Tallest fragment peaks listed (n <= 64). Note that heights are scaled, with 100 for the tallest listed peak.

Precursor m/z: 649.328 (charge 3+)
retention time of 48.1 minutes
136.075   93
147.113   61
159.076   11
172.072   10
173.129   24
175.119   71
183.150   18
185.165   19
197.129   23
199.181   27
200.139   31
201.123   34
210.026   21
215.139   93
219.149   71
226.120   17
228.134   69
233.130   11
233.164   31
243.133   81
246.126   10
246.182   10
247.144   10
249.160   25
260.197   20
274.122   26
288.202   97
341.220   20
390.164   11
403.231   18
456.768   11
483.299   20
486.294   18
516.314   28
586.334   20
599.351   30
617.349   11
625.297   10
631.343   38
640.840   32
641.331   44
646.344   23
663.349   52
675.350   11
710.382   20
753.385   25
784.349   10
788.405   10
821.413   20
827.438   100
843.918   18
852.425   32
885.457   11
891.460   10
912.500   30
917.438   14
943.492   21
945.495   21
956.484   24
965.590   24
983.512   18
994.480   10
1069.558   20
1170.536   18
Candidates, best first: {"LEENGVKNGNDIM[+15.9949]IDLR": "near certain"}
Theoretical neutral mass: 1944.9575 Da
Matched intensity: 28%
Cleavages seen: 8 of 16
Order taken from the database: L1-E2, E3-N10
Fragment assignments: 288.20 [y2] | 215.14 [a2] | 243.13 [b2] | 175.12 [y1] | 663.35 [y5] | 852.43 [y15++] | 599.35 [y5-CH4SO] | 516.31 [y4] | 403.23 [y3] | 1170.54 [b11] | 891.46 [y7]

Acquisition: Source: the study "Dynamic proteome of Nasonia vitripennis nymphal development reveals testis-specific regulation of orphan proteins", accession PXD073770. organism=Nasonia vitripennis. Proteomic profiling of heads, legs and testes of Nasonia vitripennis males across four successive pupal stages (white, red-eyed white, bicolor, black nymph), with a focus on testis differentiation. Each tissue and stage was sampled as three independent pools of 64 wasps. Digestion protease: trypsin. The experiment used Q Exactive HF as its mass spectrometer.